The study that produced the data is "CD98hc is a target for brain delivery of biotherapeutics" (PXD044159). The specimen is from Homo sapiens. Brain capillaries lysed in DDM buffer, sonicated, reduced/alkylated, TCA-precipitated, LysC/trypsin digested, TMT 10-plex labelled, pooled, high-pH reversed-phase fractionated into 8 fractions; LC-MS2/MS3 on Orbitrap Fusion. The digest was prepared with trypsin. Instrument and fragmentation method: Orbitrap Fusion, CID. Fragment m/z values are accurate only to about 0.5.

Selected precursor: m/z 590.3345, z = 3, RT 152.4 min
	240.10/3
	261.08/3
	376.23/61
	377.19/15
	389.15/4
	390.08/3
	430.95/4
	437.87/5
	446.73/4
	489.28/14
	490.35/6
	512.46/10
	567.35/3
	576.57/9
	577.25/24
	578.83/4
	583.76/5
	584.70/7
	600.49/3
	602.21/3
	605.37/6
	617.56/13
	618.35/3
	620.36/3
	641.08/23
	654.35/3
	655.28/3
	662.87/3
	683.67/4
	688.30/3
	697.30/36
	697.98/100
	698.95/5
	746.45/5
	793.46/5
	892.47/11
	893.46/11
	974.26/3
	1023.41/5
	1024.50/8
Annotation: 376.23 [y1], 377.19 [y1 iso1], 437.87 [b6-H2O^2+], 446.73 [b6^2+], 489.28 [y2 or y6^2+], 512.46 [b7^2+], 576.57 [b8^2+], 605.37 [b3], 617.56 [y3], 641.08 [b9^2+], 688.30 [b10-H2O^2+], 697.30 [b10^2+], 746.45 [y4], 793.46 [b5], 892.47 [b6], 1023.41 [b7]
Assignment: [TMT6plex]-EFVSTVMEQLK[TMT6plex] (very strong)
Modifications: a TMT 6/10/11-plex tag on the N-terminus and a TMT 6/10/11-plex tag on K11 | Formula: C74[13C]8H135N15[15N]2O23S | Cleavages seen: 7 of 10 | Measured neutral mass: 1767.982 Da